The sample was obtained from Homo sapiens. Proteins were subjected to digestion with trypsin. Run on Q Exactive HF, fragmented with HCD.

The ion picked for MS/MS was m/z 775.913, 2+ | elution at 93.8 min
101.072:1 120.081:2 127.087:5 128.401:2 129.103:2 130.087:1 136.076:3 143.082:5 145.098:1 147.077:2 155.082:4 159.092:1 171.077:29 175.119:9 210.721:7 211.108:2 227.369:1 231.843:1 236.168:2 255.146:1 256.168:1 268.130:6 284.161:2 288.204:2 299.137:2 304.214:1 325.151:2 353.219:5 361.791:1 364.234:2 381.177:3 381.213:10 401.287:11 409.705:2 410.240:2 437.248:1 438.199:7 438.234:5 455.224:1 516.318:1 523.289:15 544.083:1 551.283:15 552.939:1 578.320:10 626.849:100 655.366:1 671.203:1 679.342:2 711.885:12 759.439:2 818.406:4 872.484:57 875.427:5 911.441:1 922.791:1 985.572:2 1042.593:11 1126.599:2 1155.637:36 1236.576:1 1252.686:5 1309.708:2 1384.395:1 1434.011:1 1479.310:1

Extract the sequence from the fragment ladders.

In neutral form, the 2+ precursor at m/z 775.913 has a mass of 1549.811 Da.

From the C-terminus, the y series, with water plus one proton (19.018) as its origin:
y1 175.119: +156.101 = R
y2 288.204: +113.085 = L/I
y3 401.287: +113.083 = L/I
y4 516.318: +115.031 = D
y? 759.439: +243.121 = a gap consistent with D + K, or R + S
y? 872.484: +113.045 = P(+15.99)
y? 985.572: +113.088 = L/I
y? 1042.593: +57.021 = G
y? 1155.637: +113.044 = P(+15.99)
y? 1252.686: +97.049 = P
y? 1309.708: +57.022 = G
Mass difference, last y ion to MH+: 241.11 = unidentified residues

b series, reading in from the N-terminus, initial value a proton (1.007):
b? 299.137: +298.130 = unidentified residues
b? 679.342: +380.205 = unidentified residues

Putting the steps together: <gap 241.11>GPP(+15.99)GLP(+15.99)<gap 243.121>DLLR. This is not a full sequence. Mass does not tell L from I, so L stands for either.

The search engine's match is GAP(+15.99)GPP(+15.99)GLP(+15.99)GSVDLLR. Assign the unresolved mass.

241.11: GAP(+15.99), 241.106 by calculation
243.121: GSV, 243.122 by calculation
The peptide's calculated mass is 1549.810 Da.

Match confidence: highly likely, 90%
Labelled peaks: {"101.072": "a2", "127.087": "GP-28 internal", "143.082": "P(+15.99)G-28 internal", "155.082": "GP internal", "171.077": "P(+15.99)G internal", "175.119": "y1", "211.108": "PP(+15.99) internal", "268.130": "P(+15.99)GP internal", "284.161": "P(+15.99)GL internal", "288.204": "y2", "299.137": "b4", "325.151": "GPP(+15.99)G internal", "381.177": "P(+15.99)GPP(+15.99) internal", "381.213": "PP(+15.99)GL internal", "401.287": "y3", "438.199": "P(+15.99)GPP(+15.99)G internal", "516.318": "y4", "551.283": "P(+15.99)GPP(+15.99)GL internal", "578.320": "y11^2+", "626.849": "y12^2+", "655.366": "y13^2+", "679.342": "b8", "711.885": "y14^2+", "759.439": "y7", "872.484": "y8", "985.572": "y9", "1042.593": "y10", "1155.637": "y11", "1252.686": "y12", "1309.708": "y13"}